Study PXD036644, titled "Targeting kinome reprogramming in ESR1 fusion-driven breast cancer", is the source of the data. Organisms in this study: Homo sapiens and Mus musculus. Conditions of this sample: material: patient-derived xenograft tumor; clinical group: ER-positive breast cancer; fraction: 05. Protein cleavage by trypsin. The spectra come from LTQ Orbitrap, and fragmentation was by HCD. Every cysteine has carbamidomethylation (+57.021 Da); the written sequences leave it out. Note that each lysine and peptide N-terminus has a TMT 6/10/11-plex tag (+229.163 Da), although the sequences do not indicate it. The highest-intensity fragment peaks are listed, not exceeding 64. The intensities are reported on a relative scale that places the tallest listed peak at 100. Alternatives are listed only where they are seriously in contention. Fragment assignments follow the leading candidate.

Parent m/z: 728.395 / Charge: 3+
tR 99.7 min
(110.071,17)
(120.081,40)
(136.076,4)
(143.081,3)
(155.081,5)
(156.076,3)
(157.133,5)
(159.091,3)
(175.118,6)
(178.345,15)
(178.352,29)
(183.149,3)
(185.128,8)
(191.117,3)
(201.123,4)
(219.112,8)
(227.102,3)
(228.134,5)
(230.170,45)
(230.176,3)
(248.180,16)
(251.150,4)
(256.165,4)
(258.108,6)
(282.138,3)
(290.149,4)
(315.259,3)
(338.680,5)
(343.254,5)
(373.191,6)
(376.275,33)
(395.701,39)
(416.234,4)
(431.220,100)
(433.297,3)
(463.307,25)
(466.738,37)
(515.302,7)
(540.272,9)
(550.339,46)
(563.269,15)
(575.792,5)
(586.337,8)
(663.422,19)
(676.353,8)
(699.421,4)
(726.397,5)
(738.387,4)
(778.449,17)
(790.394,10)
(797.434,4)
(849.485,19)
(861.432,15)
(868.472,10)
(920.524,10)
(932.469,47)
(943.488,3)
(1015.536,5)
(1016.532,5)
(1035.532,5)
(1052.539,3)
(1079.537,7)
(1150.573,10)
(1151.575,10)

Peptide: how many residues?
Length: 17 residues.

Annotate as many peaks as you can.
y(1) at 376.275, y(2) at 463.307, y(3) at 550.339, y(4) at 663.422, y(5) at 778.449, y(6) at 849.485, y(7) at 920.524, b(2) at 416.234, b(3) at 563.269, b(4) at 676.353, b(5) at 790.394, b(6) at 861.432, b(7) at 932.469, b(8) at 1079.537, b(9) at 1150.573, b(5)-CH4SO at 726.397, b(6)-CH4SO at 797.434, b(7)-CH4SO at 868.472, b(8)-CH4SO at 1015.536, int(ALA) at 256.165, int(AAD) at 258.108, int(AAF) at 290.149, Imm-F at 120.081, whole tag at 230.170, b(8)-CH4SO isotope at 1016.532, b(9) isotope at 1151.575

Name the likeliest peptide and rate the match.
#1 DAM(ox)LNAAFALAADISSK - 0.99

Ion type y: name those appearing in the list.
y1, y2, y3, y4, y5, y6 and y7.